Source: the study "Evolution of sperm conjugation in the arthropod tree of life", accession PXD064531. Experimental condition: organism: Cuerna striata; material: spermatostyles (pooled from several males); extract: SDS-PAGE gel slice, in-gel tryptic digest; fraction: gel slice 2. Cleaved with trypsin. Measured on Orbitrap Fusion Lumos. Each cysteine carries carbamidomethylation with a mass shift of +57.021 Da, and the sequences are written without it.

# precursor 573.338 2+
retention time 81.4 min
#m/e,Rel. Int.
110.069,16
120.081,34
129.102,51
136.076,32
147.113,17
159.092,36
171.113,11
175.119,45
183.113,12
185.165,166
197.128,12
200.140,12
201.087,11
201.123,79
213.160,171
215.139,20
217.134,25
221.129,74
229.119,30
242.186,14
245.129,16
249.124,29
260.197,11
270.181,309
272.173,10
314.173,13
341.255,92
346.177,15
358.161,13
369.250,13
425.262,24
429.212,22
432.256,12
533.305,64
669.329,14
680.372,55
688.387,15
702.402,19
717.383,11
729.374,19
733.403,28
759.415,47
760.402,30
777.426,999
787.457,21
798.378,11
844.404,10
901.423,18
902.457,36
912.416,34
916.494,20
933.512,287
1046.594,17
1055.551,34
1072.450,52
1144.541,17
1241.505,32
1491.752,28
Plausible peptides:
1) VLGVPFTTVGR (0.99)
Molecular formula: C53H88N14O14; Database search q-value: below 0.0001; Residues whose order the peaks leave open: T8-G10
Peak assignments:
- y7, 777.426
- b3, 270.181
- y9, 933.512
- b2, 213.160
- a2, 185.165
- a4, 341.255
- internal TV, 201.123
- internal FT-28, 221.129
- y5, 533.305
- y6, 680.372
- y7-18, 759.415
- y1, 175.119
- imm(F), 120.081
- y7-17, 760.402
- internal FT, 249.124
- internal PF-28, 217.134
- y9-17, 916.494
- y10, 1046.594
- internal PF, 245.129
- internal PFT, 346.177
- a3, 242.186
- b4, 369.250
- internal VP, 197.128
- y4, 432.256
- internal TV-18, 183.113
- internal LG, 171.113